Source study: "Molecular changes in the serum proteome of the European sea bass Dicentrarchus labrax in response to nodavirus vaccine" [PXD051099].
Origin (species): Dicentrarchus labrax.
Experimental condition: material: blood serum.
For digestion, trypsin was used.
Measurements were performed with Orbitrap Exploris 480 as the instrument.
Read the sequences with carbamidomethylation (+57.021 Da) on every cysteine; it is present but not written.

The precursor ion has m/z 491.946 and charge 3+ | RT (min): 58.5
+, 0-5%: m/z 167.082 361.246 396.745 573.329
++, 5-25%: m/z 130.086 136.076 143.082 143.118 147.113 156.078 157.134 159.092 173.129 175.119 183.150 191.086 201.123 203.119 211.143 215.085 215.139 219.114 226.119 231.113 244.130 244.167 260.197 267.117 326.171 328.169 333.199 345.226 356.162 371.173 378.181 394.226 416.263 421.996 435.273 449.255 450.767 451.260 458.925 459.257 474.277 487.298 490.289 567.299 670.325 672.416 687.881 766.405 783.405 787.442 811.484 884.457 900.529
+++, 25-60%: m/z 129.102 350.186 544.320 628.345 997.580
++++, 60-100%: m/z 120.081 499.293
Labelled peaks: y1 = 175.12 | y3 = 345.23 | y4 = 416.26 | y5 = 487.30 | y6 = 544.32 | y7 = 672.42 | y8 = 787.44 | y8++ = 394.23 | y9 = 900.53 | y9++ = 450.77 | y10 = 997.58 | y10++ = 499.29 | y13++ = 687.88 | y13+++ = 458.93 | y10-H2O++ = 490.29 | int. AA = 143.08 | int. PL-CO = 183.15 | int. FT[-18.0106]-CO = 203.12 | int. PL = 211.14 | int. FT[-18.0106] = 231.11 | int. DK = 244.13 | int. PLD = 326.17 | int. T[-18.0106]FP = 328.17 | int. FT[-18.0106]F = 378.18 | immonium F = 120.08 | y13+++ 13C = 459.26
What it could be:
#1 VFT[-18.0106]FPLDKGAAAVR (prob. 85%)
PTMs: dehydration on T3 | Monoisotopic mass: 1472.8140 Da | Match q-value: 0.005 | Protein match: Pentraxin family member (LOC127373085, A0A8C4HUZ1) | Residues: 25-38 | Protein's organism: Dicentrarchus labrax